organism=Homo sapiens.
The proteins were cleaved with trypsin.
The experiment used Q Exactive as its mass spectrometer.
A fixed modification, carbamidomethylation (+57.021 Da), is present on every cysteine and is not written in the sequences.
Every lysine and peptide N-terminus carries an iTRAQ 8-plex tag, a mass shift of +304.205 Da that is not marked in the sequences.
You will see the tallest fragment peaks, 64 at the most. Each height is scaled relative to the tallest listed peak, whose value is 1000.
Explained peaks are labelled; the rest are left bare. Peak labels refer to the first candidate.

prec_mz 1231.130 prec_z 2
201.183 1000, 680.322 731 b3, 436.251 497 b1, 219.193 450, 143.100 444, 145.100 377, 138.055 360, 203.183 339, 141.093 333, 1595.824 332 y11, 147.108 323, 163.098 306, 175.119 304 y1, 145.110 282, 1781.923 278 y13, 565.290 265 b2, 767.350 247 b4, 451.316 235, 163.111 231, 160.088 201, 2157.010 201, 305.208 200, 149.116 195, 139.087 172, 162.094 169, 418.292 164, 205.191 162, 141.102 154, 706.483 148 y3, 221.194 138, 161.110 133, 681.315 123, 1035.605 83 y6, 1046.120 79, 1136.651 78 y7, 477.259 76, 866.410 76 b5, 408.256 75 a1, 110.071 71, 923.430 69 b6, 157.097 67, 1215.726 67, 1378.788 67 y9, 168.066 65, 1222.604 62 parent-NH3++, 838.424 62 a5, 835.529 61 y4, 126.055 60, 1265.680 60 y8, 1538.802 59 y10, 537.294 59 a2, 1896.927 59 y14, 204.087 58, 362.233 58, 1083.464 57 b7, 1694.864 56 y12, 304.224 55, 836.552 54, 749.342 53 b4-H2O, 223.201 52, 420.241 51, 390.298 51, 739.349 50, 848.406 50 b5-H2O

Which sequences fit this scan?
1. MEDSVGCLETAEEVKR	0.99

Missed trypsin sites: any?
n = 1; after K15.

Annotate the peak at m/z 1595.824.
That peak, m/z 1595.824, is y11: the last 11 residues (GCLETAEEVKR), charge 1+.

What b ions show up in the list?
b1, b2, b3, b4, b5, b6 and b7.